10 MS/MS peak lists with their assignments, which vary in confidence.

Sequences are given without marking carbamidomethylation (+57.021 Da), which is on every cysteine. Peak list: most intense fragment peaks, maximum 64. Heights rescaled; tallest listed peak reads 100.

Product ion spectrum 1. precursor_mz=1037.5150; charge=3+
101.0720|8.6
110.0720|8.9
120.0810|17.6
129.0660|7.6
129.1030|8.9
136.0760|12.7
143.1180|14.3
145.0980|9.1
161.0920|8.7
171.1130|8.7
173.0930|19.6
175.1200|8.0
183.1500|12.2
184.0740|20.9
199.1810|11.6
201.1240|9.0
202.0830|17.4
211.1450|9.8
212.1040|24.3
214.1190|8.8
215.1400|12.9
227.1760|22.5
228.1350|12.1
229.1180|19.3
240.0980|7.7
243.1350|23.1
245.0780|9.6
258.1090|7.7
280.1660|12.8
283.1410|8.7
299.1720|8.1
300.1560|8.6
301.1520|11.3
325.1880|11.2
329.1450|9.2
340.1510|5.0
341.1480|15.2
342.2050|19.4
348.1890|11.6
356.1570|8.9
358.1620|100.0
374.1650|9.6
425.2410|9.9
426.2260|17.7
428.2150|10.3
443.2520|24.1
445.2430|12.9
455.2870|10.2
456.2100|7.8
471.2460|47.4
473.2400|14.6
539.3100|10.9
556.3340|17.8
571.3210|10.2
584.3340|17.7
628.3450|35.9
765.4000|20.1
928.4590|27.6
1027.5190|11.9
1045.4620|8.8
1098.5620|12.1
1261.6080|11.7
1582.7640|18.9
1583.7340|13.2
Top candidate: ATSNVCTAQALLANISSFYAVYHGPEGLR (90%)
Theoretical neutral mass: 3109.5291 Da
Intensity explained: 35%
Source protein: Glycine cleavage system P protein (NCU02475, Q7SG89)
Precursor neutral mass: 3109.523 Da
Fragment annotation: 101.0720 = imm Q, 110.0720 = imm H, 120.0810 = imm F, 136.0760 = imm Y, 145.0980 = a2, 173.0930 = b2, 175.1200 = y1, 283.1410 = internal-SNV-H2O, 299.1720 = internal-LAN, 300.1560 = internal-EGL, 301.1520 = internal-SNV, 341.1480 = internal-GPEG, 356.1570 = b4-H2O, 374.1650 = b4, 445.2430 = a5, 456.2100 = b5-NH3, 473.2400 = b5, 571.3210 = y5, 628.3450 = y6, 765.4000 = y7, 928.4590 = y8, 1027.5190 = y9, 1098.5620 = y10, 1261.6080 = y11, 1582.7640 = y14

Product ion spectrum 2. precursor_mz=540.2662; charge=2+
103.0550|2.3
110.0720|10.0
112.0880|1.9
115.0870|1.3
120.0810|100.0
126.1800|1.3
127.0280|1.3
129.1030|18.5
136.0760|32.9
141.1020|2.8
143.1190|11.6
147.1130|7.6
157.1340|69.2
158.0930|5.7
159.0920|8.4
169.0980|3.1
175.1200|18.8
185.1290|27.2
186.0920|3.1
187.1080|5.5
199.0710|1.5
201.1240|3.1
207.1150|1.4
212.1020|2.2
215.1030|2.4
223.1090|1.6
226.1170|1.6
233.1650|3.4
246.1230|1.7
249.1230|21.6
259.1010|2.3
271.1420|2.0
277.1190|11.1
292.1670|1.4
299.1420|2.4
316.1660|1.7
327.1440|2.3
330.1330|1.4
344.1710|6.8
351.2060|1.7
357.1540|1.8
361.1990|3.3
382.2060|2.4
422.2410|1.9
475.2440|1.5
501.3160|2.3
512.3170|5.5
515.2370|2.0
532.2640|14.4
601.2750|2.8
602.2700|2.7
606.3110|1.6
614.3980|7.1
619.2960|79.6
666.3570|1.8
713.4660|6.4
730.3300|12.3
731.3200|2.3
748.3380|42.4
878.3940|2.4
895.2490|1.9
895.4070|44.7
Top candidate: ALFESGNWR (99%)
Theoretical neutral mass: 1078.5196 Da
Intensity explained: 73%
Source protein: Zinc finger containing protein (NCU01795, Q1K552)
Precursor neutral mass: 1078.518 Da
Fragment annotation: 112.0880 = imm R-NH3, 120.0810 = imm F, 157.1340 = a2, 158.0930 = y1-NH3, 159.0920 = imm W, 175.1200 = y1, 185.1290 = b2, 249.1230 = internal-FE-CO, 277.1190 = internal-FE, 344.1710 = y2-NH3, 361.1990 = y2, 475.2440 = y3, 515.2370 = y4-NH3, 532.2640 = y4, 602.2700 = y5-NH3, 619.2960 = y5, 730.3300 = y6-H2O, 748.3380 = y6, 895.4070 = y7

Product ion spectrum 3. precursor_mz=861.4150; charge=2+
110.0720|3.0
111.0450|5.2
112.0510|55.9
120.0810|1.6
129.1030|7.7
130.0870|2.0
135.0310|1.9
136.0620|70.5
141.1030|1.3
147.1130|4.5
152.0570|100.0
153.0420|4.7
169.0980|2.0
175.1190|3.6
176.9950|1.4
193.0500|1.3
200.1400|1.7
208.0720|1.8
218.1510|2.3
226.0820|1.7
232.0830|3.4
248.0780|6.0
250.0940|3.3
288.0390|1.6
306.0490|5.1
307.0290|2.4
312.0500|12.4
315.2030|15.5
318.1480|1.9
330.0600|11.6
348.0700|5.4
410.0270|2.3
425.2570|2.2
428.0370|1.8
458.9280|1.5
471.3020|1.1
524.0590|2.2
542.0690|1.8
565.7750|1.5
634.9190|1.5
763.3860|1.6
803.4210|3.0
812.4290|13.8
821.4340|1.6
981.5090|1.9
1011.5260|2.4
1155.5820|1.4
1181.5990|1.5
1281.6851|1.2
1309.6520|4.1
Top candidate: RKAS[+79.9663]TVGSPDEAQPAK (50%) or RKASTVGS[+79.9663]PDEAQPAK (30%) or RKAST[+79.9663]VGSPDEAQPAK (10%)
These differ only in where the modification sits.
Source protein: RanBD1 domain-containing protein (NCU06644, Q1K6W4)
Precursor neutral mass: 1720.815 Da
Fragment annotation, assuming the first: 129.1030 = y1-H2O, 130.0870 = y1-NH3, 147.1130 = y1, 200.1400 = y2-H2O, 218.1510 = y2, 315.2030 = y3, 425.2570 = b4-H3PO4, 812.4290 = parent-H3PO4^2, 981.5090 = b10-H3PO4, 1181.5990 = b12-H3PO4, 1309.6520 = b13-H3PO4

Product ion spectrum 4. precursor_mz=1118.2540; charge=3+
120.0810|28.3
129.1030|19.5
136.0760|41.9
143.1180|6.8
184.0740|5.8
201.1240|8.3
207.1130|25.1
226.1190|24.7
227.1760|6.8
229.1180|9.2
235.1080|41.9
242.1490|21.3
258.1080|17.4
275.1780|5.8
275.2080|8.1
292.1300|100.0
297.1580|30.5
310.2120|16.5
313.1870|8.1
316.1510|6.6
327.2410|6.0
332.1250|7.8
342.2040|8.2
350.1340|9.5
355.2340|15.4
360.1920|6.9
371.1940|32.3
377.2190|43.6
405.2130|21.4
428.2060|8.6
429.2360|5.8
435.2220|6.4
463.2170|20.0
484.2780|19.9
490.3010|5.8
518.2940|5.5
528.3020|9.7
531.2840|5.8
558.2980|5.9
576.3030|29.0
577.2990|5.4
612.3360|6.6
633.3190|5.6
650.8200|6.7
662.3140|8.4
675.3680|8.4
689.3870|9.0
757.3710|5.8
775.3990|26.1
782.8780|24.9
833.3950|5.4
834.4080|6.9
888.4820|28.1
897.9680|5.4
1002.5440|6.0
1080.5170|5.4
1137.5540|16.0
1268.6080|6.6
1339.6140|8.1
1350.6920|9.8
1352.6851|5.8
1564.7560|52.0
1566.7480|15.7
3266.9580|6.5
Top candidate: YAGLIDAAIIFSDILVIPQAMGMTVEMVDKK (90%)
Theoretical neutral mass: 3351.7532 Da
Intensity explained: 76%
Source protein: Uroporphyrinogen decarboxylase (NCU02771, Q7SE23)
Precursor neutral mass: 3351.740 Da
Fragment annotation: 120.0810 = imm F, 129.1030 = y1-H2O, 136.0760 = imm Y, 201.1240 = internal-TV, 207.1130 = a2, 226.1190 = internal-PQ, 227.1760 = internal-LI, 229.1180 = internal-ID, 235.1080 = b2, 242.1490 = internal-AGL, 258.1080 = internal-DAA, 275.2080 = y2, 292.1300 = b3, 297.1580 = internal-PQA, 310.2120 = internal-VIP, 316.1510 = internal-SDI, 332.1250 = internal-FSD-H2O, 342.2040 = internal-LID, 350.1340 = internal-FSD, 355.2340 = internal-AGLI, 371.1940 = internal-IDAA, 377.2190 = a4, 405.2130 = b4, 429.2360 = internal-SDIL, 463.2170 = internal-IFSD, 490.3010 = a5, 518.2940 = b5, 633.3190 = b6, 775.3990 = b8, 782.8780 = y14^2, 888.4820 = b9, 1137.5540 = y10, 1268.6080 = y11, 1350.6920 = b13, 1564.7560 = y14

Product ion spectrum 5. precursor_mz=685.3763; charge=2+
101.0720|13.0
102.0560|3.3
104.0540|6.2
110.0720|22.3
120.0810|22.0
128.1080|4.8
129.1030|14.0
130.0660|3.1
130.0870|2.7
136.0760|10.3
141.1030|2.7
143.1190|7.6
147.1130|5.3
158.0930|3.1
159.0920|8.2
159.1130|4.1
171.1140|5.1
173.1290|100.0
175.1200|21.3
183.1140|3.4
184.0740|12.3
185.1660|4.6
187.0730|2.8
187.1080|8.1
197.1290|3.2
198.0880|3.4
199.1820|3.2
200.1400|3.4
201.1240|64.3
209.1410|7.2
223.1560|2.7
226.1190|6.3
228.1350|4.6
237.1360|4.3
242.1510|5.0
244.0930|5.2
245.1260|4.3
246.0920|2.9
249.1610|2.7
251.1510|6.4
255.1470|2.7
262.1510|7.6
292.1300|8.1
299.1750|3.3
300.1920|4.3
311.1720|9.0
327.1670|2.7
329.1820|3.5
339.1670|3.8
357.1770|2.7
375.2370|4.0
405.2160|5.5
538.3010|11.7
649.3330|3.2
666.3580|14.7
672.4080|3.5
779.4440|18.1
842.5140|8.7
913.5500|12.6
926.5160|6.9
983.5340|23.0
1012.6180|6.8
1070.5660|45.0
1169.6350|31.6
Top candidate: TVVSGFLQYISR (99%)
Theoretical neutral mass: 1368.7402 Da
Intensity explained: 67%
Source protein: N-acetyltransferase domain-containing protein (NCU03760, Q1K7B5)
Precursor neutral mass: 1368.738 Da
Fragment annotation: 101.0720 = imm Q, 120.0810 = imm F, 136.0760 = imm Y, 158.0930 = y1-NH3, 159.1130 = internal-VS-CO, 173.1290 = a2, 175.1200 = y1, 183.1140 = b2-H2O, 187.1080 = internal-VS, 201.1240 = b2, 242.1510 = internal-LQ, 245.1260 = y2-NH3, 262.1510 = y2, 292.1300 = internal-QY, 300.1920 = b3, 375.2370 = y3, 405.2160 = internal-LQY, 538.3010 = y4, 649.3330 = y5-NH3, 666.3580 = y5, 779.4440 = y6, 926.5160 = y7, 983.5340 = y8, 1070.5660 = y9, 1169.6350 = y10

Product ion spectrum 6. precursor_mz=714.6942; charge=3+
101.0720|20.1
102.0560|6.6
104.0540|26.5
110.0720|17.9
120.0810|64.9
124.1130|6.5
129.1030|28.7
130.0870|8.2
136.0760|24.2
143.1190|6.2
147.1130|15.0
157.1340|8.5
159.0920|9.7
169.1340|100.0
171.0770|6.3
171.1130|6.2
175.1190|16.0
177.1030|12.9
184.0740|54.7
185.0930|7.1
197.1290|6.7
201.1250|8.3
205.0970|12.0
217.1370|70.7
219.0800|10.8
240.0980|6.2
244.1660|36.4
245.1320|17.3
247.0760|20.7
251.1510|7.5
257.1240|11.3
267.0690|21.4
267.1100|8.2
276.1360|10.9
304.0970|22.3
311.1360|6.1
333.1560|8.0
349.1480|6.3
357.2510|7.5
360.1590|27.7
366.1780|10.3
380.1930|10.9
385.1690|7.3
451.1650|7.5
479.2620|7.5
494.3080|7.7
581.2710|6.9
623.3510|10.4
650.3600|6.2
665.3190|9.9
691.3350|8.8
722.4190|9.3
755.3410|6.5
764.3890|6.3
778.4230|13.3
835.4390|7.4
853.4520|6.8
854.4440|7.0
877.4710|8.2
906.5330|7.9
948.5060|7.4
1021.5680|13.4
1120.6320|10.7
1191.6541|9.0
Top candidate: IMDMGFQQAVDALVEHLPK (99%)
Theoretical neutral mass: 2141.0649 Da
Intensity explained: 48%
Source protein: ATP-dependent RNA helicase dbp-4 (dbp-4, Q7RZ35)
Precursor neutral mass: 2141.061 Da
Fragment annotation: 101.0720 = imm Q, 102.0560 = imm E, 104.0540 = imm M, 110.0720 = imm H, 120.0810 = imm F, 129.1030 = y1-H2O, 130.0870 = y1-NH3, 147.1130 = y1, 217.1370 = a2, 244.1660 = y2, 245.1320 = b2, 304.0970 = internal-DMG, 333.1560 = internal-GFQ, 357.2510 = y3, 360.1590 = b3, 366.1780 = internal-VEH, 380.1930 = internal-EHL, 451.1650 = internal-DMGF, 479.2620 = internal-LVEH, 494.3080 = y4, 623.3510 = y5, 722.4190 = y6, 906.5330 = y8, 1021.5680 = y9, 1120.6320 = y10

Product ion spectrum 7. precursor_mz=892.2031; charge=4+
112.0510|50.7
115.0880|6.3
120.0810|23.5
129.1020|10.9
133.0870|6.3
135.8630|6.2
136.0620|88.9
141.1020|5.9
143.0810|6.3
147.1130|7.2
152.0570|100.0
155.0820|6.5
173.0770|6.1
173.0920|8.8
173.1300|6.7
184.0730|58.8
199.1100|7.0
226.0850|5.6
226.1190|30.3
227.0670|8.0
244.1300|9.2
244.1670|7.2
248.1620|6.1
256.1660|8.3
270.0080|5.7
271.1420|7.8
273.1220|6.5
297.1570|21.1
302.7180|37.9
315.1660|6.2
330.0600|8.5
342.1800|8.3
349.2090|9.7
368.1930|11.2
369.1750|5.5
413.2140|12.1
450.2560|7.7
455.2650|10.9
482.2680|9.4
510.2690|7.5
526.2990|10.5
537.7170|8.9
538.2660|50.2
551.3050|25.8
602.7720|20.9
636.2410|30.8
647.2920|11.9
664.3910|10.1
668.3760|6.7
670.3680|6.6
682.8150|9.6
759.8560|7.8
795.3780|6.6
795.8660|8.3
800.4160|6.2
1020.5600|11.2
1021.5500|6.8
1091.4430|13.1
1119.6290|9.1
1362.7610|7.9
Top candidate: SAGGS[+79.9663]PVPTSTSIAAATAAAGAAALAAATVNELLTTTTK (80%) or S[+79.9663]AGGSPVPTSTSIAAATAAAGAAALAAATVNELLTTTTK (5%)
These differ only in where the modification sits.
Source protein: Involucrin repeat protein (NCU02793, V5IRA6)
Precursor neutral mass: 3564.783 Da
Fragment annotation, assuming the first: 129.1020 = y1-H2O, 147.1130 = y1, 226.1190 = internal-AAT-H2O, 244.1300 = internal-AAT, 248.1620 = y2, 256.1660 = internal-IAA, 271.1420 = internal-AAAG, 273.1220 = b4, 297.1570 = internal-TVN-H2O, 315.1660 = internal-TVN, 349.2090 = y3, 450.2560 = y4, 538.2660 = b7-H3PO4, 551.3050 = y5, 636.2410 = b7, 664.3910 = y6, 1020.5600 = y9, 1091.4430 = b12-H2O, 1119.6290 = y10, 1362.7610 = y13

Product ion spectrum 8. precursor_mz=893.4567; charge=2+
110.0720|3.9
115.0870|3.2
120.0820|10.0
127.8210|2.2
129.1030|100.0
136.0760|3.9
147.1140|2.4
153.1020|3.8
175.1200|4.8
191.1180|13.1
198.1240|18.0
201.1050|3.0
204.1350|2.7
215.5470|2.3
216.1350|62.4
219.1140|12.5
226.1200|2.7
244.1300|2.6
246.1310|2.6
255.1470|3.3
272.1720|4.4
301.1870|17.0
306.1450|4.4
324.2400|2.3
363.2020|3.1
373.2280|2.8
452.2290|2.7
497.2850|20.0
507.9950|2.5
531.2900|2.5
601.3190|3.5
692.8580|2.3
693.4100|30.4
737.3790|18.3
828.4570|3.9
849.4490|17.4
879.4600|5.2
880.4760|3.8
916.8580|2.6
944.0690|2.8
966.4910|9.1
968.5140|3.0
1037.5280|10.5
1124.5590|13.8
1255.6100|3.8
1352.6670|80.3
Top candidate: AFSKPMSASGEPVPQPR (90%)
Theoretical neutral mass: 1784.8880 Da
Intensity explained: 60%
Source protein: nicotinate phosphoribosyltransferase (nic-6, Q7SI03)
Precursor neutral mass: 1784.899 Da
Fragment annotation: 120.0820 = imm F, 175.1200 = y1, 191.1180 = a2, 198.1240 = internal-PQ-CO, 201.1050 = b2-H2O, 216.1350 = internal-SK, 219.1140 = b2, 226.1200 = internal-PQ, 255.1470 = y2-NH3, 272.1720 = y2, 306.1450 = b3, 363.2020 = internal-FSK, 497.2850 = y4, 531.2900 = b5, 693.4100 = y6, 879.4600 = y8, 966.4910 = y9, 1037.5280 = y10, 1124.5590 = y11, 1255.6100 = y12, 1352.6670 = y13

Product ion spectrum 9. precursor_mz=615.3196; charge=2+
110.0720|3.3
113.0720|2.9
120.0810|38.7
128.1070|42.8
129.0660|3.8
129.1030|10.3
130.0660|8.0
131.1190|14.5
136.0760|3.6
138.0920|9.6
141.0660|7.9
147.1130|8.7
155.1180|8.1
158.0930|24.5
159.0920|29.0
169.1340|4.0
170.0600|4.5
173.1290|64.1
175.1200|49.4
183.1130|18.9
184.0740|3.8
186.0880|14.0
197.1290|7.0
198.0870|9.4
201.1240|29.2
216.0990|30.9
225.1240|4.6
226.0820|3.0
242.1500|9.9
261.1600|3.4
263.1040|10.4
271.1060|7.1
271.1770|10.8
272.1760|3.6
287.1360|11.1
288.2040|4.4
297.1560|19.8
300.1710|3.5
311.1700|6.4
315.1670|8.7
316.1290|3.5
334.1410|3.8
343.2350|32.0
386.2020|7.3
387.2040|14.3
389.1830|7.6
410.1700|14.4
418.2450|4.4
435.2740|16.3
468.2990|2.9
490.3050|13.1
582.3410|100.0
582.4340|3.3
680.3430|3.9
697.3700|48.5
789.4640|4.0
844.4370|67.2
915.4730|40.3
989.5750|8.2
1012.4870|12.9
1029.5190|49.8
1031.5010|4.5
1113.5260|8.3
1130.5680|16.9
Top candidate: VTNAFDFFLR (99%)
Theoretical neutral mass: 1228.6241 Da
Intensity explained: 70%
Source protein: Aspartate--tRNA ligase, cytoplasmic (NCU00915, Q7SFD2)
Precursor neutral mass: 1228.625 Da
Fragment annotation: 120.0810 = imm F, 158.0930 = y1-NH3, 173.1290 = a2, 175.1200 = y1, 183.1130 = b2-H2O, 186.0880 = internal-NA, 198.0870 = internal-TN-H2O, 201.1240 = b2, 216.0990 = internal-TN, 261.1600 = internal-FL, 263.1040 = internal-FD, 271.1770 = y2-NH3, 287.1360 = internal-TNA, 288.2040 = y2, 297.1560 = b3-H2O, 315.1670 = b3, 334.1410 = internal-AFD, 386.2020 = b4, 410.1700 = internal-FDF, 418.2450 = y3-NH3, 435.2740 = y3, 582.3410 = y4, 680.3430 = y5-NH3, 697.3700 = y5, 844.4370 = y6, 915.4730 = y7, 1012.4870 = y8-NH3, 1029.5190 = y8, 1130.5680 = y9

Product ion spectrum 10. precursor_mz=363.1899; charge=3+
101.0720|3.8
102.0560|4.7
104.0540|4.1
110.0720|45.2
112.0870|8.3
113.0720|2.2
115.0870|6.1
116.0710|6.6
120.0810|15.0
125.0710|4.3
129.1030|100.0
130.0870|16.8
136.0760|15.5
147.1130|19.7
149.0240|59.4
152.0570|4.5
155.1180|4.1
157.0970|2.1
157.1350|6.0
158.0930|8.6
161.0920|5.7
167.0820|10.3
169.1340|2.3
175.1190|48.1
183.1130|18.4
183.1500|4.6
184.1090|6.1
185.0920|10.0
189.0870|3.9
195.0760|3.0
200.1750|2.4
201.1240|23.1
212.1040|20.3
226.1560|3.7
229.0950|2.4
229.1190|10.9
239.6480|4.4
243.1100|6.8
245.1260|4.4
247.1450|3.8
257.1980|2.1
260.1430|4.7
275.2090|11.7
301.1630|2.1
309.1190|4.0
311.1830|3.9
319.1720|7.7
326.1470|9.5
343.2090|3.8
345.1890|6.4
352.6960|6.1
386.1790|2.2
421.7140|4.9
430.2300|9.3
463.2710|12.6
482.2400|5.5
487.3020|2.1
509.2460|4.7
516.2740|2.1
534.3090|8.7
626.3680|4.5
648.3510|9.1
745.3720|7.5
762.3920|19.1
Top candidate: IDPNNAGMKK (99%)
Theoretical neutral mass: 1086.5492 Da
Intensity explained: 40%
Source protein: Heat shock protein STI1 (NCU00714, Q7SET2)
Precursor neutral mass: 1086.548 Da
Fragment annotation: 104.0540 = imm M, 129.1030 = y1-H2O, 130.0870 = y1-NH3, 147.1130 = y1, 201.1240 = a2, 229.1190 = b2, 243.1100 = internal-NAG, 257.1980 = y2-H2O, 275.2090 = y2, 326.1470 = internal-PNN, 421.7140 = y8-NH3^2, 430.2300 = y8^2, 463.2710 = y4, 534.3090 = y5, 648.3510 = y6, 745.3720 = y7-NH3, 762.3920 = y7

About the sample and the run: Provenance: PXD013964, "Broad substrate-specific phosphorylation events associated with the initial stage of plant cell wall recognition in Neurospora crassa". The sample under study is from Neurospora crassa. Cleavage enzyme: trypsin. MS/MS acquired on Q Exactive.